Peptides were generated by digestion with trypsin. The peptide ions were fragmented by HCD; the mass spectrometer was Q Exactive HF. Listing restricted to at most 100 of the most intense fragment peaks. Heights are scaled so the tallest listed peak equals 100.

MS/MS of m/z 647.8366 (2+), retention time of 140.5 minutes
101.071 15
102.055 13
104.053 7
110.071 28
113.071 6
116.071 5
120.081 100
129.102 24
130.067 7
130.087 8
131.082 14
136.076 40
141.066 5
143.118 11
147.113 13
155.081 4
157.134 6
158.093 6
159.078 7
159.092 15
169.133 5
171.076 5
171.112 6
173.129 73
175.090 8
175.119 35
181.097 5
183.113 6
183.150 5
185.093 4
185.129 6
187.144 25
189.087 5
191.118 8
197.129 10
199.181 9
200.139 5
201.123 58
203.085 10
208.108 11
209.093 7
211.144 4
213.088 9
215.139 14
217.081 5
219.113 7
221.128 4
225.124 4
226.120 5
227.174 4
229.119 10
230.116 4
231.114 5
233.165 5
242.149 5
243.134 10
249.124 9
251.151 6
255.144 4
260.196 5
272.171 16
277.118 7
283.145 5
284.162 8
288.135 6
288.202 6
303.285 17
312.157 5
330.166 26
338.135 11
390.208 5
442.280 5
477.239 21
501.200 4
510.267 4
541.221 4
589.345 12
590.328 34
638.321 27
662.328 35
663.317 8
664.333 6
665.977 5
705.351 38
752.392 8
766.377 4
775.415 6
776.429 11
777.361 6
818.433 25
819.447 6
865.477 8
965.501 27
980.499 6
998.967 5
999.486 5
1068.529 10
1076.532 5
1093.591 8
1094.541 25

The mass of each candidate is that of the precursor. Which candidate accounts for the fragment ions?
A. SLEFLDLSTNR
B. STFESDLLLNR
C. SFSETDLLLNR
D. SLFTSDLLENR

Answer: A, SLEFLDLSTNR.

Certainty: 0.99
Peak labels:
imm E	102.055
imm F	120.081
y1-NH3	158.093
a2	173.129
y1	175.119
b2-H2O	183.113
b2	201.123
b3-H2O	312.157
b3	330.166
y3	390.208
b4	477.239
b5	590.328
b6	705.351
b7	818.433
y8	965.501
y9-H2O	1076.532
y9	1094.541